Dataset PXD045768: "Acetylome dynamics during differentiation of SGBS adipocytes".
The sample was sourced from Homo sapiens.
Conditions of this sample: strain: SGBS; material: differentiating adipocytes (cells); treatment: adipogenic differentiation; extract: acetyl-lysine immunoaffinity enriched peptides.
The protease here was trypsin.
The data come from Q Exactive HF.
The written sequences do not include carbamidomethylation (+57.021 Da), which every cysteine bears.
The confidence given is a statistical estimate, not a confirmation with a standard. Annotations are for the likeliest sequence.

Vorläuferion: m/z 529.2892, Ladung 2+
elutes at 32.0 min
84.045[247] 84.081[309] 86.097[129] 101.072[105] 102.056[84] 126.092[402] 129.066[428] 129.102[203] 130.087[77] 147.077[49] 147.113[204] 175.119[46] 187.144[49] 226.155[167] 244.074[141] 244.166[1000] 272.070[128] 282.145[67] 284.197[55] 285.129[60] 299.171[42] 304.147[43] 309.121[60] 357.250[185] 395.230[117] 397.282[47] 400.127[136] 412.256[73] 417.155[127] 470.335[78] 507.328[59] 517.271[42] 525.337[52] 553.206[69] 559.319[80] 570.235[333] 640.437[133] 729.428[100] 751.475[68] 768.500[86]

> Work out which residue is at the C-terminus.
K (lysine).

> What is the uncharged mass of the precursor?
In daltons, 1056.564, from (m/z − 1.00728) × 2.

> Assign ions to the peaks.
{"147.113": "y1 +K", "244.166": "y2 +P", "357.250": "y3 +L", "470.335": "y4 +L", "640.437": "y5 +K(ac)", "768.500": "y6 +Q", "129.102": "y1-H2O", "130.087": "y1-NH3", "226.155": "y2-H2O", "751.475": "y6-NH3", "272.070": "b2-H2O", "400.127": "b3-H2O", "570.235": "b4-H2O", "102.056": "a1", "284.197": "int(K(ac)L)", "299.171": "int(QK(ac))", "397.282": "int(K(ac)LL)", "412.256": "int(QK(ac)L)", "525.337": "int(QK(ac)LL)", "84.045": "imm(E-H2O)", "84.081": "imm(K-NH3)", "86.097": "imm(L/I)", "101.072": "imm(Q)", "126.092": "imm(K(ac)-NH3)"}

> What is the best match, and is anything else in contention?
ECQK(ac)LLPK
Chance of being right: 99%

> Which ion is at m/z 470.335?
What appears at m/z 470.335 is y4, namely the last 4 residues (LLPK), charge 1+.

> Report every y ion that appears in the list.
y1, y2, y3, y4, y5 and y6.

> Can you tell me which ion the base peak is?
At m/z 244.166: y2, corresponding to the last 2 residues (PK), charge 1+.

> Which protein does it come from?
Citrate synthase, mitochondrial (CS, O75390), residues 100 to 107.